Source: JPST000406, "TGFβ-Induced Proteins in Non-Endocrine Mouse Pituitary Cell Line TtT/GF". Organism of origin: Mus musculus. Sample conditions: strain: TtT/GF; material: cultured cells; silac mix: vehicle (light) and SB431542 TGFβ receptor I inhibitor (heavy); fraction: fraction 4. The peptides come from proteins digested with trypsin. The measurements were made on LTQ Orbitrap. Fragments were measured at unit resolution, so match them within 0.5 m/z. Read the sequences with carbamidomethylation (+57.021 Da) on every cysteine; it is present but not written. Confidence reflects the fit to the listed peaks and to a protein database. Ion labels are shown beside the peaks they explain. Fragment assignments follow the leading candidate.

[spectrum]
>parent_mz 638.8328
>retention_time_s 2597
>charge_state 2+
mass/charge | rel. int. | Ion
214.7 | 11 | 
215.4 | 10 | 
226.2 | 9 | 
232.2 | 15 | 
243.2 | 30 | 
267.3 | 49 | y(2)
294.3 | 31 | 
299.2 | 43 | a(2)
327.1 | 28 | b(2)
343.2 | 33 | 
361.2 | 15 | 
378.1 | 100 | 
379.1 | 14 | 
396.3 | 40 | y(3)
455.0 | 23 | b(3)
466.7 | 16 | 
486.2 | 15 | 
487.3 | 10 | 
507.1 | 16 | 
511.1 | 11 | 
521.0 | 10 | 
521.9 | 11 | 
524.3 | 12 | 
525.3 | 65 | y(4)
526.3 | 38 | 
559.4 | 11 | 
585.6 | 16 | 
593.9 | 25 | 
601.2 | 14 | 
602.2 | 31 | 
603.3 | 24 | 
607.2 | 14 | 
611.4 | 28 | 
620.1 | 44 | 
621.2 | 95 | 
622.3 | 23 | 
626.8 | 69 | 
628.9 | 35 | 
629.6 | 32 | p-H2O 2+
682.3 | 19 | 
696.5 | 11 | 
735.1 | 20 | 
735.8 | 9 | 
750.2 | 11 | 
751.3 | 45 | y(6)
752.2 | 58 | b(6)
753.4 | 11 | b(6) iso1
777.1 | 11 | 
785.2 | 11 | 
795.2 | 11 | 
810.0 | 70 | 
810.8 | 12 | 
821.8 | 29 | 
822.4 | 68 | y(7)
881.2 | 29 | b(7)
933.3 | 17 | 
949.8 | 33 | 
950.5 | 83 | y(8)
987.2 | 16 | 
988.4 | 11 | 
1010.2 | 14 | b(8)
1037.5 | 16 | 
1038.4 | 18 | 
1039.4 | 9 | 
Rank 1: YYQAILEENK(+6)
Probability correct: 0.99
Other possibilities: -
Modified residues: a heavy SILAC label on K10 | Molecular formula: C52[13C]6H87N13O19 | Calculated monoisotopic mass: 1275.6442 Da | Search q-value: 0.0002 | Protein: Tubulin--tyrosine ligase-like protein 12 (Ttll12, Q3UDE2) | Protein positions: 273-282 | Taxon: Mus musculus | Order not shown by the fragments: N9-K10